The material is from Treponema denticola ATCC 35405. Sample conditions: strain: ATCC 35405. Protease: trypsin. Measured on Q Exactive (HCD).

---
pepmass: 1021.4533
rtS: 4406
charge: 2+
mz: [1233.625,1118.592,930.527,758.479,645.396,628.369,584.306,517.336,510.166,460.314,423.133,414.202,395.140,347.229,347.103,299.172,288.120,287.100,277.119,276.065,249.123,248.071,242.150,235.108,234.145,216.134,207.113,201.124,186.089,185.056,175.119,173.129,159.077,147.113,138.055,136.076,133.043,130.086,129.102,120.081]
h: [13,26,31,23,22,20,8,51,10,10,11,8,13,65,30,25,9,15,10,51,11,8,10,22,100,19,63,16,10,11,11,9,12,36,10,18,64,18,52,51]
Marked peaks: y1 (147.113) | y2 (234.145) | y3 (347.229) | y4 (460.314) | y5 (517.336) | y6 (645.396) | y7 (758.479) | y9 (930.527) | y11 (1118.592) | y12 (1233.625) | b2 (235.108) | b3 (395.140) | b4 (510.166) | y1-H2O (129.102) | y1-NH3 (130.086) | y2-H2O (216.134) | y6-NH3 (628.369) | a2 (207.113) | internal IS-CO (173.129) | internal AN (186.089) | internal IS (201.124) | internal IQ (242.150) | internal C(+57.02)D-CO (248.071) | internal C(+57.02)D (276.065) | internal NDG (287.100) | internal IQG (299.172) | internal C(+57.02)DA (347.103) | internal GDIQ (414.202) | internal FC(+57.02)D (423.133) | immonium F (120.081) | immonium C(cam) (133.043)
Putative IDs: {"SFC(+57.02)DANNDGMGDIQGIISK": "99%"}
Modifications: carbamidomethylation on C3
Formula: C83H132N24O32S2
Error: +1.9 ppm
Bonds covered: 13 of 18
Source protein: Alpha-amylase family protein (TDE_0107, Q73RI1)
Protein's organism: Treponema denticola
Measured neutral mass: 2040.892 Da
Residues whose order the peaks leave open: S1-F2, A5-N7, G9-M10, G11-D12